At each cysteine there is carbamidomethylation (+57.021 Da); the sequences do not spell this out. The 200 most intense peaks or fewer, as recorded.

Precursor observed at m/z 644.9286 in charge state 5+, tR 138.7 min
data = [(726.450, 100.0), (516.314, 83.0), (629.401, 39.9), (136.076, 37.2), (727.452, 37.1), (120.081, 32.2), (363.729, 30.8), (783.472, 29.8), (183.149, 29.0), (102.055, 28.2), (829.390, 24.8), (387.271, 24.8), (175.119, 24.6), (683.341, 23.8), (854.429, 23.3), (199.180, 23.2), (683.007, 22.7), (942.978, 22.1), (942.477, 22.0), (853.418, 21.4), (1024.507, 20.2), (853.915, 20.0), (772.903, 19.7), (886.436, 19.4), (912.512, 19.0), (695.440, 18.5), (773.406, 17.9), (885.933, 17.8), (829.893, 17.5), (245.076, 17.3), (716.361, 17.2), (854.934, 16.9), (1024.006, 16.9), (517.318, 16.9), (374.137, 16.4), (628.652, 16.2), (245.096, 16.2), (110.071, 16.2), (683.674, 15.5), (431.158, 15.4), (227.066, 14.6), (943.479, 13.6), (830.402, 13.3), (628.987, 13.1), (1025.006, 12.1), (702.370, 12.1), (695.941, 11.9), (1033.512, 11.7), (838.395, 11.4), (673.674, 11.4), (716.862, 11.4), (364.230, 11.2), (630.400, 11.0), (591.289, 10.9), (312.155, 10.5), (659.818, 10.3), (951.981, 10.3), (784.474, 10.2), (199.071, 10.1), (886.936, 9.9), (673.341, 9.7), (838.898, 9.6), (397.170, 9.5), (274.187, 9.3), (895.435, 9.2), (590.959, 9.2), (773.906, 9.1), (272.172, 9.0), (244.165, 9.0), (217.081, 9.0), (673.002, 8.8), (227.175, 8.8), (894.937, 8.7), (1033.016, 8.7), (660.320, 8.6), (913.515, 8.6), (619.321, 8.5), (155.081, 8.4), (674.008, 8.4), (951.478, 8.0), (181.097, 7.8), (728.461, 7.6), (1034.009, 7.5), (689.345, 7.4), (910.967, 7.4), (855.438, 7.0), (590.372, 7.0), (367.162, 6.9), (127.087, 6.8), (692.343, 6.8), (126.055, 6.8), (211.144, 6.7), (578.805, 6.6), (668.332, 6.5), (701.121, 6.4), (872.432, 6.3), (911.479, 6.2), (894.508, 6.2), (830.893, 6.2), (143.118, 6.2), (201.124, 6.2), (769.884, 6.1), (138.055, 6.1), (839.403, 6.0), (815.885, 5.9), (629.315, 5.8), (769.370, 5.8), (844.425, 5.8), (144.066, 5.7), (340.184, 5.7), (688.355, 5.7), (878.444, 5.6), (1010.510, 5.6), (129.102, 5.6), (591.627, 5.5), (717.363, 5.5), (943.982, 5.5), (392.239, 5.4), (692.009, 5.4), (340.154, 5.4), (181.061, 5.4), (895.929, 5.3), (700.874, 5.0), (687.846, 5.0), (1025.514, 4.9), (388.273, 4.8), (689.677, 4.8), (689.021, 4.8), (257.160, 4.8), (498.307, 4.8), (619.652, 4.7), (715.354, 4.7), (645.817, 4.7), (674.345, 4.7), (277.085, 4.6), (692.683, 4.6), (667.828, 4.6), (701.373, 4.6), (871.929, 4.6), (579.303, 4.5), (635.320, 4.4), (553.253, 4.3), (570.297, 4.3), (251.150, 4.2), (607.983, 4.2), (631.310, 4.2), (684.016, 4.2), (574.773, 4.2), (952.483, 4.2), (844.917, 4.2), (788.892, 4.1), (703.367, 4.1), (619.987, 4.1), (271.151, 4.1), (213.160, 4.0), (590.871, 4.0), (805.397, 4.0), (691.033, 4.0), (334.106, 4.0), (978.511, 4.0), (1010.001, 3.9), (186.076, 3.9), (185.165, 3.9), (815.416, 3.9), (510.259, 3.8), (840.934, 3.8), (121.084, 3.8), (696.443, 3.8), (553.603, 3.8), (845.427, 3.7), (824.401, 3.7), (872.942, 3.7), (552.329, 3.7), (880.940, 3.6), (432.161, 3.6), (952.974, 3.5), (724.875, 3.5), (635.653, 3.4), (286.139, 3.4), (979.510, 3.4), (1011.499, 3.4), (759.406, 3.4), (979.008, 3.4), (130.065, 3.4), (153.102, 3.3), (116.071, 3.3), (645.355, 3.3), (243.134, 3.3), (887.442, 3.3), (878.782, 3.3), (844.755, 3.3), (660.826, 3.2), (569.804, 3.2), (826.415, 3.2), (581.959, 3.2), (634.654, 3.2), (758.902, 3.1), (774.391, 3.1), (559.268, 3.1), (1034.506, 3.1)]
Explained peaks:
175.119  y1 +R
274.187  y2 +V
387.271  y3 +I
516.314  y4 +E
629.401  y5 +I
726.450  y6 +P
363.729  y6++
783.472  y7 +G
392.239  y7++
912.512  y8 +E
578.805  y10++ +PM(ox)
245.076  b2 +ED
838.395  b13++
559.268  b13+++
894.937  b14++ +I
951.478  b15++ +I
634.654  b15+++
1033.016  b16++ +Y
257.160  y2-NH3
498.307  y4-H2O
894.508  y8-H2O
569.804  y10-H2O++
570.297  y10-NH3++
227.066  b2-H2O
340.154  b3-H2O
397.170  b4-H2O
510.259  b5-H2O
1011.499  b9-H2O
667.828  b11-H2O++
829.390  b13-H2O++
885.933  b14-H2O++
942.477  b15-H2O++
1024.006  b16-H2O++
102.055  a1
217.081  a2
127.087  GP-CO internal
155.081  GP internal
183.149  PI-CO internal
185.165  IV-CO internal
199.180  II-CO internal
211.144  PI internal
213.160  IV internal
227.175  II internal
243.134  IE internal
245.096  PM(ox) internal
251.150  LH internal
277.085  M(ox)E internal
286.139  DIG internal
334.106  M(ox)EG internal
340.184  PIE internal
374.137  PM(ox)E internal
431.158  PM(ox)EG internal
110.071  Imm-H
136.076  Imm-Y
364.230  y6++ isotope
388.273  y3 isotope
432.161  PM(ox)EG internal isotope
517.318  y4 isotope
579.303  y10++ isotope
630.400  y5 isotope
668.332  b11-H2O++ isotope
727.452  y6 isotope
728.461  y6 2nd isotope
784.474  y7 isotope
829.893  b13-H2O++ isotope
830.402  b13-H2O++ 2nd isotope
838.898  b13++ isotope
839.403  b13++ 2nd isotope
886.436  b14-H2O++ isotope
886.936  b14-H2O++ 2nd isotope
887.442  b14-H2O++ 3rd isotope
895.435  b14++ isotope
895.929  b14++ 2nd isotope
913.515  y8 isotope
942.978  b15-H2O++ isotope
943.479  b15-H2O++ 2nd isotope
943.982  b15-H2O++ 3rd isotope
951.981  b15++ isotope
952.483  b15++ 2nd isotope
1024.507  b16-H2O++ isotope
1025.006  b16-H2O++ 2nd isotope
1025.514  b16-H2O++ 3rd isotope
1033.512  b16++ isotope
1034.009  b16++ 2nd isotope
1034.506  b16++ 3rd isotope
Plausible peptides:
1) EDIGINLHHWHWHIIYPM(ox)EGPIEIVR | 99%
Formula: C150H218N40O38S | Theoretical neutral mass: 3219.6076 Da | Precursor mass error: -0.3 ppm | Share of listed intensity explained: 58% | Cleavages seen: 13 of 25 | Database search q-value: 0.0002 | Neutral mass: 3219.607 Da

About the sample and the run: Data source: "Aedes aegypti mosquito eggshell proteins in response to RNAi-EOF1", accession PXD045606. The origin of the sample is Aedes aegypti aegypti. The sample: material: eggshell from mature ovarian follicles; extract: 6 M guanidine hydrochloride extraction, gel band; time: 4 days after blood meal. Protease used: trypsin. Recorded on Q Exactive Plus.